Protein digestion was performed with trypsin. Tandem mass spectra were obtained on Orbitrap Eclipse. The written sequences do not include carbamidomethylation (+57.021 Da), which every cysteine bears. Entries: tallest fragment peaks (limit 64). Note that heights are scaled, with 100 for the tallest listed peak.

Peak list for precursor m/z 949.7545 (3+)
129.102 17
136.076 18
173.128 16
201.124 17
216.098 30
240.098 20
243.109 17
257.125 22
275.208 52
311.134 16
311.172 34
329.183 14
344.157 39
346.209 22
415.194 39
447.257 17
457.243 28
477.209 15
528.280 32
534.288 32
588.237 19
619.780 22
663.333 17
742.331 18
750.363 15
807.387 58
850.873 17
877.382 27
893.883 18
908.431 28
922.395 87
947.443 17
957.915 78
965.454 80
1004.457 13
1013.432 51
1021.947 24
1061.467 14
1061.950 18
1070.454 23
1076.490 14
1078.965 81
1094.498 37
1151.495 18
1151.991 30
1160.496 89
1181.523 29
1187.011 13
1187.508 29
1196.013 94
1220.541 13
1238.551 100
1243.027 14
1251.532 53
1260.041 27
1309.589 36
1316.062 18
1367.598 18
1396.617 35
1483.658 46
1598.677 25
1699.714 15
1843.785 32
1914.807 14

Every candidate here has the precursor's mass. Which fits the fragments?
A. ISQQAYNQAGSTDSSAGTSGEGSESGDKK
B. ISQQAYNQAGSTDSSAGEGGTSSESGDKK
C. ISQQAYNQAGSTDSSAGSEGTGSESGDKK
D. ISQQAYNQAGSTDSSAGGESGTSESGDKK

ISQQAYNQAGSTDSSAGSEGTGSESGDKK, choice C. Matched b and y ions stand at 30 for A, 29 for B, 33 for C and 30 for D.

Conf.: 0.99
Fragment matches: 1238.551 [y13] | 1196.013 [y25^2] | 1160.496 [y24^2] | 922.395 [y20^2] | 1078.965 [y23^2] | 965.454 [y10] | 957.915 [y21^2] | 807.387 [y8] | 1251.532 [y26-NH3^2] | 275.208 [y2] | 1013.432 [y22-NH3^2] | 1483.658 [y16] | 344.157 [internal-SQQ] | 415.194 [internal-SQQA] | 1094.498 [y11] | 1309.589 [y14] | 1396.617 [y15] | 311.172 [b3-H2O] | 528.280 [b5] | 534.288 [y5] | 1843.785 [y20] | 1151.991 [y24-NH3^2] | 216.098 [internal-SQ] | 1181.523 [y12] | 1187.508 [y25-NH3^2] | 908.431 [y9] | 457.243 [b4] | 1260.041 [y26^2] | 1598.677 [y17] | 1021.947 [y22^2] | 1070.454 [y23-NH3^2] | 257.125 [internal-QQ] | 619.780 [y13^2] | 136.076 [Imm-Y] | 1151.495 [y24-H2O^2] | 742.331 [y16^2] | 1367.598 [y28^2] | 893.883 [y19^2] | 201.124 [b2] | 947.443 [y10-H2O] | 663.333 [y6] | 447.257 [y4] | 243.109 [internal-NQ] | 129.102 [y1-H2O] | 173.128 [a2] | 1699.714 [y18] | 477.209 [internal-QAYN] | 750.363 [y7] | 1076.490 [y11-H2O] | 329.183 [b3] | 1914.807 [y21] | 1220.541 [y13-H2O] | 1187.011 [y25-H2O^2]